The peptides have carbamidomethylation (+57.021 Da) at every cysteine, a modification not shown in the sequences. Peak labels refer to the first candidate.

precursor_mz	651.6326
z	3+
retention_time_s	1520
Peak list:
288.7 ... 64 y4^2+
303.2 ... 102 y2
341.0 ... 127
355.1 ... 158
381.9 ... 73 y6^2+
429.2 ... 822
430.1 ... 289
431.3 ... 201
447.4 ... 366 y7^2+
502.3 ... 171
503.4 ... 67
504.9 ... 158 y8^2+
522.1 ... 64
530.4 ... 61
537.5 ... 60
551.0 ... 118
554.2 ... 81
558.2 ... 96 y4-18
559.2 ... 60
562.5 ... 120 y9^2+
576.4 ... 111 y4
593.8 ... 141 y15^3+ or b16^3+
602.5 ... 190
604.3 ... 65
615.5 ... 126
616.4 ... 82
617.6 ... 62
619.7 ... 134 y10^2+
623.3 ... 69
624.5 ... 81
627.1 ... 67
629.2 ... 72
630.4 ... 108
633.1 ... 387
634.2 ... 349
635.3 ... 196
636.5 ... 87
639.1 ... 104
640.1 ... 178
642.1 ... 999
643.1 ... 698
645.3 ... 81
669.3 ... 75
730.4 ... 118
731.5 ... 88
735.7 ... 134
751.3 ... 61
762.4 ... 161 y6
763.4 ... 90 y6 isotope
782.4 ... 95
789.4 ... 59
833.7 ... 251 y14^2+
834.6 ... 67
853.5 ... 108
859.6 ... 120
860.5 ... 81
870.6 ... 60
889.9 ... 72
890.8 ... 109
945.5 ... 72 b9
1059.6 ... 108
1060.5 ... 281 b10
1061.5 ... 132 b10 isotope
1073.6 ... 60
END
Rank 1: SSLGVRDDDDMGECLKR
Certainty: 99%
PTMs: only the fixed ones
Molecular formula: C76H129N25O31S2
Error: +1.6 ppm
Bond coverage: 8 of 16
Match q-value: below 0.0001
Protein: Immunity-related GTPase family M protein (Irgm, Q6AYC2)
Location: 292-308
Precursor neutral mass: 1951.876 Da

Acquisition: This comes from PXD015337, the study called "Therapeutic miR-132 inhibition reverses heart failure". The material is from Rattus norvegicus. Conditions of this sample: material: neonatal rat cardiomyocytes, membrane protein fraction. Proteins were proteolysed with trypsin. Tandem mass spectra were obtained on Orbitrap Fusion Lumos. Fragment m/z values are accurate only to about 0.5.